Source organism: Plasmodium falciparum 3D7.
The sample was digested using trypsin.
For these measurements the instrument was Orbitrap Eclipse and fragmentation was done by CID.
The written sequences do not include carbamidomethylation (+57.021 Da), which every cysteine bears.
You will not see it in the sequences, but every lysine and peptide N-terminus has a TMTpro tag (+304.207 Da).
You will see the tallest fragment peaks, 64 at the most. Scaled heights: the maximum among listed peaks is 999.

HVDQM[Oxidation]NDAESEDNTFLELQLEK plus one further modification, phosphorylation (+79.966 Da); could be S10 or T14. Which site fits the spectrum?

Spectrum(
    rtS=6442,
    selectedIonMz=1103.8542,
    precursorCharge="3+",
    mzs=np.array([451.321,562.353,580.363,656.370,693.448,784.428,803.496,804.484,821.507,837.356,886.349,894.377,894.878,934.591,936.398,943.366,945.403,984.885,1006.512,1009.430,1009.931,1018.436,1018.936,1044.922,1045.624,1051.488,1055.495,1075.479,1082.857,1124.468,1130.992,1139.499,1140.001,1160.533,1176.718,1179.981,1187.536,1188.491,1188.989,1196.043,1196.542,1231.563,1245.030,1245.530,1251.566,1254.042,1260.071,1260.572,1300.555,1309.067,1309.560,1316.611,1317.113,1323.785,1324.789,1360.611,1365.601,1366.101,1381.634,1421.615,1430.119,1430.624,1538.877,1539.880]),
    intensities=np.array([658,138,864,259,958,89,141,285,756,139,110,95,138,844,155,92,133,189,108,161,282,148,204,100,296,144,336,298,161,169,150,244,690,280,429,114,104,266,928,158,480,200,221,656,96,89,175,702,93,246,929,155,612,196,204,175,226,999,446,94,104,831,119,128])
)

Modification at S10 explains b12^2 at 886.349, b13^2 at 943.366 and y10 at 1538.877; modification at T14 does not. S10 carries the modification: HVDQM[Oxidation]NDAES[Phospho]EDNTFLELQLEK.

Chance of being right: 99%
Ions assigned:
m/z 693.448: y3
m/z 580.363: y2
m/z 934.591: y5
m/z 821.507: y4
m/z 451.321: y1
m/z 1176.718: y7
m/z 1045.624: y6-H2O
m/z 804.484: y4-NH3
m/z 1160.533: b7
m/z 1188.491: b17^2
m/z 656.370: b3
m/z 1309.067: b19^2
m/z 1139.499: b17-H3PO4^2
m/z 1365.601: b20^2
m/z 1245.030: b18^2
m/z 1324.789: y8 isotope
m/z 1018.936: b15-H3PO4^2 isotope
m/z 1231.563: b8
m/z 1323.785: y8
m/z 984.885: b14-H2O^2
m/z 1260.071: b19-H3PO4^2
m/z 1360.611: b9
m/z 1196.043: b18-H3PO4^2
m/z 1316.611: b20-H3PO4^2
m/z 1018.436: b15-H3PO4^2
m/z 803.496: y4-H2O
m/z 837.356: b12-H3PO4^2
m/z 894.878: b13-H3PO4^2 isotope
m/z 562.353: y2-H2O
m/z 1539.880: y10 isotope
m/z 1538.877: y10
m/z 1179.981: b17-NH3^2
m/z 886.349: b12^2
m/z 1430.119: b21^2
m/z 894.377: b13-H3PO4^2
m/z 1421.615: b21-NH3^2
m/z 1300.555: b19-NH3^2
m/z 943.366: b13^2
m/z 784.428: b4